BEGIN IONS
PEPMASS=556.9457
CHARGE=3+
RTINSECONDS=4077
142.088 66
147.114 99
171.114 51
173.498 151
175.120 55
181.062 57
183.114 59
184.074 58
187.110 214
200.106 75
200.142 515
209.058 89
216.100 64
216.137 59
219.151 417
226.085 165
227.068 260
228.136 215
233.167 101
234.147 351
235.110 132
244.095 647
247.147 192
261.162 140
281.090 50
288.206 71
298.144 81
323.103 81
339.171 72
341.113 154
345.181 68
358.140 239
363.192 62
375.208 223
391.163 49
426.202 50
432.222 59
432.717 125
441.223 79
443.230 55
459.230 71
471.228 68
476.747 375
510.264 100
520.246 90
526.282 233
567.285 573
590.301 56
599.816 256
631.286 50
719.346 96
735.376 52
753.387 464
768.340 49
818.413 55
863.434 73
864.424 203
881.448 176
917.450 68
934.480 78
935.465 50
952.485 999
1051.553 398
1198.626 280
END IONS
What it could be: {"DQNIFVAQK[Carboxymethyl]GFESK": 0.75}
Measured neutral mass: 1667.815 Da
Fragment ions:
- 952.485: y8
- 244.095: b2
- 567.285: y5
- 200.142: NI-CO internal
- 753.387: y6
- 219.151: FV-CO internal
- 1051.553: y9
- 476.747: y8²⁺
- 234.147: y2
- 1198.626: y10
- 227.068: b2-NH3
- 599.816: y10²⁺
- 358.140: b3
- 526.282: y9²⁺
- 375.208: NIF internal
- 228.136: NI internal
- 864.424: y7-NH3
- 247.147: FV internal
- 881.448: y7
- 226.085: b2-H2O
- 341.113: b3-NH3
- 261.162: IF internal
- 432.717: y7-NH3²⁺
- 233.167: IF-CO internal
- 510.264: y4
- 147.114: y1
- 520.246: K[Carboxymethyl]GFE internal
- 441.223: y7²⁺
- 934.480: y8-H2O
- 200.106: AQ internal
- 863.434: y7-H2O
- 471.228: b4
- 345.181: y3-H2O
- 216.100: a2
- 363.192: y3
- 216.137: y2-H2O
- 432.222: y7-H2O²⁺
- 443.230: a4
- 735.376: y6-H2O
- 171.114: VA internal
- 935.465: y8-NH3

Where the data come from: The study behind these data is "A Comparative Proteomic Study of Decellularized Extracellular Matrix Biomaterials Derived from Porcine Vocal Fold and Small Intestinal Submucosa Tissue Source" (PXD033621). Sample: Sus scrofa. Conditions of this sample: material: small intestinal submucosa; treatment: decellularized (commercial). The digestion used trypsin. Acquisition instrument: Orbitrap Fusion.